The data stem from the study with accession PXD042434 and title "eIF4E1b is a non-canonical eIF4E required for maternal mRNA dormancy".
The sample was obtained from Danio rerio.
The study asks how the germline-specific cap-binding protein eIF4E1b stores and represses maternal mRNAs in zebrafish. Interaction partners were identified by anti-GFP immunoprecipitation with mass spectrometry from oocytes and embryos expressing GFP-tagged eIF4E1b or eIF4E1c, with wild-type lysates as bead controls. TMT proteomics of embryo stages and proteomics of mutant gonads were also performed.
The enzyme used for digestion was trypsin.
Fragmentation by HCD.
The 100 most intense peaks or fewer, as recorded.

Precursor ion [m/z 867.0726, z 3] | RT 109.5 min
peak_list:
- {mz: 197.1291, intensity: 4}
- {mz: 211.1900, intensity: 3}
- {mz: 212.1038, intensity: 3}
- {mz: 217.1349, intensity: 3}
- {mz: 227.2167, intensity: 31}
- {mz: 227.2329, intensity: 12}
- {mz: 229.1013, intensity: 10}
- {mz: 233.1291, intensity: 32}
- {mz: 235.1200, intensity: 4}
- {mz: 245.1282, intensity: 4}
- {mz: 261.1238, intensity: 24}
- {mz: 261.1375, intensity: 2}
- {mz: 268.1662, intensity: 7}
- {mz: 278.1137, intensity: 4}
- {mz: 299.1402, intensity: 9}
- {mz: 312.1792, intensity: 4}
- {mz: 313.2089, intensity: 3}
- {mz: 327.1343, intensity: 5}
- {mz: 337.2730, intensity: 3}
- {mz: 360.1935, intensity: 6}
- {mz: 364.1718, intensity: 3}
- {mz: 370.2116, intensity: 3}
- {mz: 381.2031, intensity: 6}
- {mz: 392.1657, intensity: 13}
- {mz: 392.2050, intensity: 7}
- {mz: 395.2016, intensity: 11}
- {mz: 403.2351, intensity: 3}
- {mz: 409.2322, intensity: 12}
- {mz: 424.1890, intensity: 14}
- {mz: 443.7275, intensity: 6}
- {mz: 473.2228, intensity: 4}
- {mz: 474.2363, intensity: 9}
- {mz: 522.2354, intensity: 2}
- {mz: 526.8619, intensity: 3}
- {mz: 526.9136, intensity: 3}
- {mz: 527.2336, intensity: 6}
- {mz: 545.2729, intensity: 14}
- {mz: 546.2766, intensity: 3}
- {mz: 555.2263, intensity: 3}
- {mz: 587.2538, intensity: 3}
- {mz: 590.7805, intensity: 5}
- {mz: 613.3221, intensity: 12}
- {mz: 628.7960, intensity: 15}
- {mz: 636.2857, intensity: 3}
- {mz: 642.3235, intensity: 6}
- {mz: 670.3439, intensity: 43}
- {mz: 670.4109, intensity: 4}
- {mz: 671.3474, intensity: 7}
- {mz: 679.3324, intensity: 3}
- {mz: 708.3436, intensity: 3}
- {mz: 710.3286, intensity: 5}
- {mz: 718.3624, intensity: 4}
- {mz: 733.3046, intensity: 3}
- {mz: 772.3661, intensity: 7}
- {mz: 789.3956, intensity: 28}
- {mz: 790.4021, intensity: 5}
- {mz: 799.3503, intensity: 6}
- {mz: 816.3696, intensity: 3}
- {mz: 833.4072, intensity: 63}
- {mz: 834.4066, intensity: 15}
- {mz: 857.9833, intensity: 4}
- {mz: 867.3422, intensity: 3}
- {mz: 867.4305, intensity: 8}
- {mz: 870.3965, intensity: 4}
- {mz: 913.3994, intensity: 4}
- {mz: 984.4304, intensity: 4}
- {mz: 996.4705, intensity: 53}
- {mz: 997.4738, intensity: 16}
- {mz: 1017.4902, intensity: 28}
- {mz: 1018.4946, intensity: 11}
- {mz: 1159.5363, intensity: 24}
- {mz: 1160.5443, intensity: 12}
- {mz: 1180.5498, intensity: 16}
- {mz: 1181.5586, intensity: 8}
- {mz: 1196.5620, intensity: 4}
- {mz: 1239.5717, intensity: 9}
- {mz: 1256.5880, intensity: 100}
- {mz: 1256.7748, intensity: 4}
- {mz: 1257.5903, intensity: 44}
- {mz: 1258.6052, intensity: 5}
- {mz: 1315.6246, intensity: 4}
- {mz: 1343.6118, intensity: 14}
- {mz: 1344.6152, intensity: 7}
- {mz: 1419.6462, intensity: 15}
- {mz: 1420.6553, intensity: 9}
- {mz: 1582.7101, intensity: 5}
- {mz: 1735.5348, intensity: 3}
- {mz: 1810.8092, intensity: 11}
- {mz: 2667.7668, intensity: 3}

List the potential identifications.
APVYNPFPMYYPYYYGGFPHR (confidence 90%); alternatively PAVYNPFPMYYPYYYGGFPHR (confidence 5%)
Two adjacent residues could be the other way round.

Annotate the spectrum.
197.1291 [int(PV)], 212.1038 [int(NP)], 217.1349 [int(PF-CO)], 229.1013 [int(PM)], 233.1291 [int(YP-CO)], 235.1200 [int(PH)], 245.1282 [int(PF)], 261.1238 [int(YP)], 268.1662 [b3], 278.1137 [int(YN)], 299.1402 [int(YY-CO)], 312.1792 [y2], 327.1343 [int(YY)], 360.1935 [int(PVY)], 392.1657 [int(PMY)], 392.2050 [y3-NH3], 409.2322 [y3], 424.1890 [int(YYP)], 473.2228 [int(PFPM)], 474.2363 [int(PVYN)], 522.2354 [int(YNPF)], 545.2729 [b5], 546.2766 [b5 13C], 555.2263 [int(PMYY)], 587.2538 [int(YYPY)], 613.3221 [y5], 628.7960 [y10 2+], 636.2857 [int(PFPMY)], 642.3235 [b6], 670.3439 [y6], 671.3474 [y6 13C], 710.3286 [y11 2+], 718.3624 [int(PVYNPF)], 772.3661 [b7-NH3], 789.3956 [b7], 790.4021 [b7 13C], 799.3503 [int(PFPMYY)], 833.4072 [y7], 834.4066 [y7 13C], 996.4705 [y8], 997.4738 [y8 13C], 1017.4902 [b9], 1018.4946 [b9 13C], 1159.5363 [y9], 1160.5443 [y9 13C], 1180.5498 [b10], 1181.5586 [b10 13C], 1239.5717 [y10-NH3], 1256.5880 [y10], 1257.5903 [y10 13C], 1315.6246 [a11], 1343.6118 [b11], 1344.6152 [b11 13C], 1419.6462 [y11], 1420.6553 [y11 13C], 1582.7101 [y12], 1810.8092 [y14]

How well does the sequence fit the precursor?
Expected m/z 867.0683; deviation +5.0 ppm.

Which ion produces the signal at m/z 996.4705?
The ion y8 gives the peak at m/z 996.4705; it corresponds to the last 8 residues (YYGGFPHR), charge 1+.